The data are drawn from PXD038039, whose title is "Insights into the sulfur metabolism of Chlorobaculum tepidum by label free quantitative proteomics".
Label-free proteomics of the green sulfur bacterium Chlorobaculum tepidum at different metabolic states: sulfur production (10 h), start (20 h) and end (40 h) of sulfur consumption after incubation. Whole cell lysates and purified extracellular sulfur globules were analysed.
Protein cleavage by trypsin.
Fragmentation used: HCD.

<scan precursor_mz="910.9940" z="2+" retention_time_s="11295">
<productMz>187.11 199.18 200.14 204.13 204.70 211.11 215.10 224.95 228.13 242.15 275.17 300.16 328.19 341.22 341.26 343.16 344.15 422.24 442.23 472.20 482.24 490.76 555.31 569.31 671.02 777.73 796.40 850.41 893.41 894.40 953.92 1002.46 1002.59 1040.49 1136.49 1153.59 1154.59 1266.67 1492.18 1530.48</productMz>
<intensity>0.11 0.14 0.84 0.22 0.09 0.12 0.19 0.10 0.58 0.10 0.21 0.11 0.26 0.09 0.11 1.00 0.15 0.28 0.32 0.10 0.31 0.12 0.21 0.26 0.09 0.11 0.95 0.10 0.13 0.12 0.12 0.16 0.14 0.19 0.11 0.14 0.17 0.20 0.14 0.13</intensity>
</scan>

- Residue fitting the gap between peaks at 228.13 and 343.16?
  gap=115.03; residue=aspartate (D); residue mass=115.03

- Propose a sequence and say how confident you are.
  NIDVLIIDDIQFFAGK (almost certain)

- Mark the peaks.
  187.11 y2-NH3
200.14 a2
204.13 y2
211.11 b2-NH3
215.10 internal DV
228.13 b2
242.15 internal IQ
275.17 y3
328.19 internal IDV
343.16 b3
344.15 internal IDD
422.24 y4
442.23 b4
472.20 internal DDIQ
555.31 b5
569.31 y5
1040.49 y9
1153.59 y10
1154.59 y10 isotope
1266.67 y11